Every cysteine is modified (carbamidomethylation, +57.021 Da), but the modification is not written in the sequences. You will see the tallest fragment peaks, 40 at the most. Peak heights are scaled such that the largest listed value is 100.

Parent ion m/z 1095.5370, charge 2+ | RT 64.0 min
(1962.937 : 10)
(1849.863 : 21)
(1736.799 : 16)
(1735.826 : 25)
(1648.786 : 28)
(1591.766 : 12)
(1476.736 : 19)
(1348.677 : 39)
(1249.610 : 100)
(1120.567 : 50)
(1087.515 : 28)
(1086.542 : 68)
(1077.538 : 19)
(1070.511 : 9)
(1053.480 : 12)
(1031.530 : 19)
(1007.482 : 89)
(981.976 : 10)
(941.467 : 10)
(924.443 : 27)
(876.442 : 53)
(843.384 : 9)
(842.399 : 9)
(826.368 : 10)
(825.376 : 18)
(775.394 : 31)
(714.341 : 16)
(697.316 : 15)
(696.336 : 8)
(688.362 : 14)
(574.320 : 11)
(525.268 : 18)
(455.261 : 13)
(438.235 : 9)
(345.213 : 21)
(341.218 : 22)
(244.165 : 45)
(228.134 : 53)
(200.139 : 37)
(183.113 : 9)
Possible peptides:
1. QVLNSGDQVEIMTSNTQTPK 99%
Mods: none
Matched intensity: 89%
Bonds covered: 16 of 19
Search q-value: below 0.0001
Precursor neutral mass: 2189.059 Da
Order not fixed by the main ion series: Q1-V2, T16-Q17, P19-K20
Fragment matches: 200.139 -> a2, 228.134 -> b2, 244.165 -> y2, 341.218 -> b3, 345.213 -> y3, 438.235 -> b4-NH3, 455.261 -> b4, 525.268 -> b5-NH3, 574.320 -> y5, 688.362 -> y6, 696.336 -> b7-H2O, 697.316 -> b7-NH3, 714.341 -> b7, 775.394 -> y7, 825.376 -> b8-NH3, 842.399 -> b8, 876.442 -> y8, 924.443 -> b9-NH3, 941.467 -> b9, 981.976 -> y18^2, 1007.482 -> y9, 1053.480 -> b10-NH3, 1070.511 -> b10, 1086.542 -> precursor-H2O^2, 1120.567 -> y10, 1249.610 -> y11, 1348.677 -> y12, 1476.736 -> y13, 1591.766 -> y14, 1648.786 -> y15, 1735.826 -> y16, 1849.863 -> y17, 1962.937 -> y18

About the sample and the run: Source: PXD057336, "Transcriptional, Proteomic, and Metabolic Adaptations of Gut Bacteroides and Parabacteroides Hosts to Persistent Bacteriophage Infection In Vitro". Protease for the digest: trypsin. Acquisition: HCD on Orbitrap Exploris 480.